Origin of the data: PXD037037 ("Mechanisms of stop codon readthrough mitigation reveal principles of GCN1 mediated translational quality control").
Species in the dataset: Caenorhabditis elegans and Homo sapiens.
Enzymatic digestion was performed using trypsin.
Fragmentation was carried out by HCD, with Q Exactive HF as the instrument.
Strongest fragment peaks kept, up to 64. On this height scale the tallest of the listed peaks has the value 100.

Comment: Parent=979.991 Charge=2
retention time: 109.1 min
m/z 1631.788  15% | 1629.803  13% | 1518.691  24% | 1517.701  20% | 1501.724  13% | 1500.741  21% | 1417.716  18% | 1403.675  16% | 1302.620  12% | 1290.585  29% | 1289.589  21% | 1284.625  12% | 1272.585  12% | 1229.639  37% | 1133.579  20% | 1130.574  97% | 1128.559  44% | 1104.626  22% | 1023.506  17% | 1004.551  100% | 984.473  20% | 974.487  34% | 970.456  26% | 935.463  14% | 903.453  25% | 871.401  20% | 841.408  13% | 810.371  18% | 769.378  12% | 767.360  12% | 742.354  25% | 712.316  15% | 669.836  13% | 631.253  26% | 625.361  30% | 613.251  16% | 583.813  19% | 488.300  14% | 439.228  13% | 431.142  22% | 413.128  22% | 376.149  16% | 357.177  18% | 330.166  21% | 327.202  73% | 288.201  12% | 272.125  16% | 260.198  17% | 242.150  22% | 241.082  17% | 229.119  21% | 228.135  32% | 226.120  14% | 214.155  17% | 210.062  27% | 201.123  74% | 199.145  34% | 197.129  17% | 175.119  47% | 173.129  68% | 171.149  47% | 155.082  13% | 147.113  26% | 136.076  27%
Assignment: TVEEGDVVGVAYDHVELK, probability 99%
Modified residues: none | Monoisotopic mass: 1957.9633 Da | Protein match: SPRY domain-containing protein 7 (CELE_F18H3.1, Q19577) | Species: Caenorhabditis elegans | Neutral mass: 1957.967 Da
Fragment annotation:
m/z 1631.788  15% = ? | 1629.803  13% = y15 | 1518.691  24% = ? | 1517.701  20% = ? | 1501.724  13% = ? | 1500.741  21% = y14 | 1417.716  18% = ? | 1403.675  16% = ? | 1302.620  12% = ? | 1290.585  29% = ? | 1289.589  21% = ? | 1284.625  12% = ? | 1272.585  12% = ? | 1229.639  37% = y11 | 1133.579  20% = ? | 1130.574  97% = y10 | 1128.559  44% = ? | 1104.626  22% = ? | 1023.506  17% = ? | 1004.551  100% = ? | 984.473  20% = ? | 974.487  34% = y8 | 970.456  26% = ? | 935.463  14% = ? | 903.453  25% = y7 | 871.401  20% = y16-NH3^2 | 841.408  13% = ? | 810.371  18% = ? | 769.378  12% = ? | 767.360  12% = ? | 742.354  25% = ? | 712.316  15% = b7-H2O | 669.836  13% = ? | 631.253  26% = b6 | 625.361  30% = y5 | 613.251  16% = b6-H2O | 583.813  19% = ? | 488.300  14% = y4 | 439.228  13% = ? | 431.142  22% = ? | 413.128  22% = ? | 376.149  16% = ? | 357.177  18% = ? | 330.166  21% = b3 | 327.202  73% = int. VGVA | 288.201  12% = ? | 272.125  16% = ? | 260.198  17% = y2 | 242.150  22% = ? | 241.082  17% = ? | 229.119  21% = ? | 228.135  32% = int. GVA | 226.120  14% = ? | 214.155  17% = ? | 210.062  27% = ? | 201.123  74% = b2 | 199.145  34% = ? | 197.129  17% = ? | 175.119  47% = ? | 173.129  68% = a2 | 171.149  47% = ? | 155.082  13% = ? | 147.113  26% = y1 | 136.076  27% = Y immonium